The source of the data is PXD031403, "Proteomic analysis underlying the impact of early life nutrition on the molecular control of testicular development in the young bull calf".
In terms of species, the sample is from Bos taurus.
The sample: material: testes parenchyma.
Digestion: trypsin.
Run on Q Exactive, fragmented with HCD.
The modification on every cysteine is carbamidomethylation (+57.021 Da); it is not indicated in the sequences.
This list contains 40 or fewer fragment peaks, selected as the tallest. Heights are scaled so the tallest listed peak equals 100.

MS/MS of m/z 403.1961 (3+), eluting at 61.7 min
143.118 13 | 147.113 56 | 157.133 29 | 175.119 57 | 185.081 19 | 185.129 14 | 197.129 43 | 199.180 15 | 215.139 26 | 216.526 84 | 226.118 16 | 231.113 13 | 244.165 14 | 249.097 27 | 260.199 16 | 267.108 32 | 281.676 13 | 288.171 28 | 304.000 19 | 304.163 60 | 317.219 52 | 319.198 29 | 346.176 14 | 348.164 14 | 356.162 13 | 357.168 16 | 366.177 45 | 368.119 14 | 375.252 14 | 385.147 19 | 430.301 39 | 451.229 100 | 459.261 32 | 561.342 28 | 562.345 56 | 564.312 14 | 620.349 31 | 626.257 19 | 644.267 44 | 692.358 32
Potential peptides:
1. EHVYDLFER (very strong)
Elemental formula: C55H78N14O17
Precursor error: -0.4 ppm
Matched intensity: 35%
Backbone bonds with an ion: 6 of 8
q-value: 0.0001
Protein: Spliceosome associated factor 3, U4/U6 recycling protein (SART3, A0ABI0NTJ2)
Position in protein: 167-175
Species: Bos taurus
Neutral mass: 1206.566 Da
Annotated peaks: 175.12 y1+ +R, 304.16 y2+ +E, 451.23 y3+ +F, 226.12 y3++, 564.31 y4+ +L, 267.11 b2+ +EH, 366.18 b3+ +V, 644.27 b5+ +YD, 249.10 b2-H2O+, 348.16 b3-H2O+, 626.26 b5-H2O+